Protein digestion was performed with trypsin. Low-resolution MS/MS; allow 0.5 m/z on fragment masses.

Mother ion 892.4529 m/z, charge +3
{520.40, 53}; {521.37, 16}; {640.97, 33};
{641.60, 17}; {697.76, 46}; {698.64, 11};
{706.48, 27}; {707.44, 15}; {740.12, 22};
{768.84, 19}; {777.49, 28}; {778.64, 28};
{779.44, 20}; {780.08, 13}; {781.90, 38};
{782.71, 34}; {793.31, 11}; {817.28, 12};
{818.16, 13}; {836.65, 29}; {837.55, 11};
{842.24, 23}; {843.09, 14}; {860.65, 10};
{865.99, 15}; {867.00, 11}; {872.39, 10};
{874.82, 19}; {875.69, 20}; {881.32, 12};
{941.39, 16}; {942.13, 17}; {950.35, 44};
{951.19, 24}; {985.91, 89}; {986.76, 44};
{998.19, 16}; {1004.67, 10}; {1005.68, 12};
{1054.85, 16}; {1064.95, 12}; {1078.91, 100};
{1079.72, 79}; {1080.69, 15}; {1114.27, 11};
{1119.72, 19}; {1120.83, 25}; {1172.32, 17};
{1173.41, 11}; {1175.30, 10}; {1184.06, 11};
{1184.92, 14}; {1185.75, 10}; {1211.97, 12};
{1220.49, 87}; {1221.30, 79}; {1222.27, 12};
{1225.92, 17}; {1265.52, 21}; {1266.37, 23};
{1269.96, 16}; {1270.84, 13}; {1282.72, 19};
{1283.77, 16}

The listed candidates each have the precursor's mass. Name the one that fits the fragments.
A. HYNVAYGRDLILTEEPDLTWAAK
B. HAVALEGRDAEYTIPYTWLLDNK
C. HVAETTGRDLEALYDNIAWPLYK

Best fit: C

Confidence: 99%
Ion assignments: 520.40 is y4, 706.48 is y5 +W, 777.49 is y6 +A, 1004.67 is y8 +NI, 1119.72 is y9 +D, 1282.72 is y10 +Y, 1184.92 is y20^2, 1220.49 is y21^2 +A, 1269.96 is y22^2 +V, 640.97 is b12^2, 697.76 is b13^2 +L, 836.65 is b15^2 +YD, 950.35 is b17^2 +NI, 985.91 is b18^2 +A, 1078.91 is b19^2 +W, 521.37 is y4 iso1, 707.44 is y5 iso1, 1283.77 is y10 iso1